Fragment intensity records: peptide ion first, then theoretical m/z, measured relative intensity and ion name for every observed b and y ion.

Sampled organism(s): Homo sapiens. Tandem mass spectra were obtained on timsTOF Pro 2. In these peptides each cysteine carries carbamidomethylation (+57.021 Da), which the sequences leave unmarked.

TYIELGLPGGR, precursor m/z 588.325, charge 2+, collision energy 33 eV
265.118/44[b2] 378.202/4[b3] 386.215/36[y4] 499.299/21[y5] 507.245/33[b4] 556.320/100[y6] 620.329/29[b5] 669.404/32[y7] 677.350/13[b6] 798.447/37[y8]
911.531/23[y9]

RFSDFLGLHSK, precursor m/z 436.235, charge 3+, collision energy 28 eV
234.145/48[y2] 304.177/27[b2] 371.204/60[y3] 391.209/22[b3] 484.288/34[y4] 506.236/100[b4] 541.309/66[y5] 653.304/66[b5] 654.393/30[y6] 766.388/20[b6]
801.462/24[y7] 823.410/12[b7] 936.494/19[b8]

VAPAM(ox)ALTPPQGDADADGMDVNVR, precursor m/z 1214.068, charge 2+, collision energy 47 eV
388.230/69[y3] 487.299/84[y4] 557.275/100[b6] 670.359/48[b7] 771.407/79[b8] 790.388/54[y7] 1656.728/48[y16]

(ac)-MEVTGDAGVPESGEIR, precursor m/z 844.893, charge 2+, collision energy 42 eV
503.217/86[b4] 561.299/49[y5] 787.394/18[y7] 803.324/40[b8] 943.484/39[y9] 1186.570/100[y12]